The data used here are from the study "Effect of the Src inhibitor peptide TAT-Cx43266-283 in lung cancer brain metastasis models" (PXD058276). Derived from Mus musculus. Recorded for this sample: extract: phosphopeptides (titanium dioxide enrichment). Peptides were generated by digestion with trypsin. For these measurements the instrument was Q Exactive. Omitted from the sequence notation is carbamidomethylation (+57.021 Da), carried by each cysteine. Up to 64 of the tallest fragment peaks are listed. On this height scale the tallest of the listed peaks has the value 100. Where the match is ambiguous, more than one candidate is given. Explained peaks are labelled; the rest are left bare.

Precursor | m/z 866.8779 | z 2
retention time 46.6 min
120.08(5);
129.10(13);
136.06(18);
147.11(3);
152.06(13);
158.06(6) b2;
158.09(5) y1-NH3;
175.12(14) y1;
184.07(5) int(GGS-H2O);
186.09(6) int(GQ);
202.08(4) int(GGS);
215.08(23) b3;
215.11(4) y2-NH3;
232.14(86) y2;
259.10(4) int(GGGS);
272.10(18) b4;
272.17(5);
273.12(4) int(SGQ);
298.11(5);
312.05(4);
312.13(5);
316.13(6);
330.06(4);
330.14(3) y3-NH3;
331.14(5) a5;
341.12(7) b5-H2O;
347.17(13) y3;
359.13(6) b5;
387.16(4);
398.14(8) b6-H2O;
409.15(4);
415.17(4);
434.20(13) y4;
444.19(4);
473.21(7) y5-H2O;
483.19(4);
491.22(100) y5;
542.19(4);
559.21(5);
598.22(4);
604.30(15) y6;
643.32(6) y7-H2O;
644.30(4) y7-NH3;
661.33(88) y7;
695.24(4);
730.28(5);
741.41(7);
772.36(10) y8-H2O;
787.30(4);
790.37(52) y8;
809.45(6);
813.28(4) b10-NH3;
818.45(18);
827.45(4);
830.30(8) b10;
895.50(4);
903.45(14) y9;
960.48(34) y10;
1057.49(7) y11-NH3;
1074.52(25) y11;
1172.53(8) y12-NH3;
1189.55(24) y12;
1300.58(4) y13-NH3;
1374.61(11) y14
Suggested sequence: [Carbamyl]-GGGGSGQDNGLEGLGSDGR (good, 85%)
PTMs: carbamylation on the N-terminus; Molecular formula: C65H105N25O31; Calculated mass: 1731.7408 Da; Matched intensity: 80%; Bond coverage: 16 of 18; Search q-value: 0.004; Neutral mass: 1731.741 Da; Order taken from the database: G1-G2, G6-Q7